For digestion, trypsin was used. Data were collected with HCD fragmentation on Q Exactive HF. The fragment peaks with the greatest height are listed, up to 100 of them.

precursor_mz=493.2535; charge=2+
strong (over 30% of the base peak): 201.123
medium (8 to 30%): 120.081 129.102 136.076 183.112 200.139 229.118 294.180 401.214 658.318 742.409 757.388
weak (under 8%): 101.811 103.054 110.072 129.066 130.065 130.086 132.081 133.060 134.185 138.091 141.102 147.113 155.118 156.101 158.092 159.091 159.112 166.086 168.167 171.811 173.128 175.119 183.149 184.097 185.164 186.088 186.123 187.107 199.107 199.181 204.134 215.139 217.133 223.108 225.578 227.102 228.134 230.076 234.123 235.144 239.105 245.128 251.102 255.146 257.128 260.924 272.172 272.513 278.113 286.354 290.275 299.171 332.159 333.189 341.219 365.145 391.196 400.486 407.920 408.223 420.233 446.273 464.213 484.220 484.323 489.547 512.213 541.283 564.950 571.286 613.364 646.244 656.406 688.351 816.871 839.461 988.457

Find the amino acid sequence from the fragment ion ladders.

A neutral mass of 984.492 Da follows from the precursor at m/z 493.2535 with charge 2+.

Starting from water plus a proton (19.018), the y series reads from the C-terminus:
y1 147.113: +128.095 = K
y2 294.180: +147.067 = F
y3 408.223: +114.043 = N
y4 571.286: +163.063 = Y
y5 658.318: +87.032 = S
y6 757.388: +99.070 = V
Spacing between the final y ion and MH+: 228.11 = a gap (could be D + L/I, or E + V, or M + P, in either order)

Putting the steps together: [gap 228.11]VSYNFK. This is not a full sequence.

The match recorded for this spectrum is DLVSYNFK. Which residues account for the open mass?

The gap of 228.11 is DL, calculated 228.111.
Calculated mass 984.492 Da; observed 984.492 Da.

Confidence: 0.99
Matched peaks: 120.08 immonium F, 129.10 y1-H2O+, 130.09 y1-NH3+, 136.08 immonium Y, 147.11 y1+, 159.11 int VS-CO, 187.11 int VS, 201.12 a2+, 223.11 int SY-CO, 229.12 b2+, 251.10 int SY, 278.11 int YN, 294.18 y2+, 365.15 int SYN, 391.20 y3-NH3+, 408.22 y3+, 464.21 int VSYN, 512.21 int SYNF, 571.29 y4+, 658.32 y5+, 757.39 y6+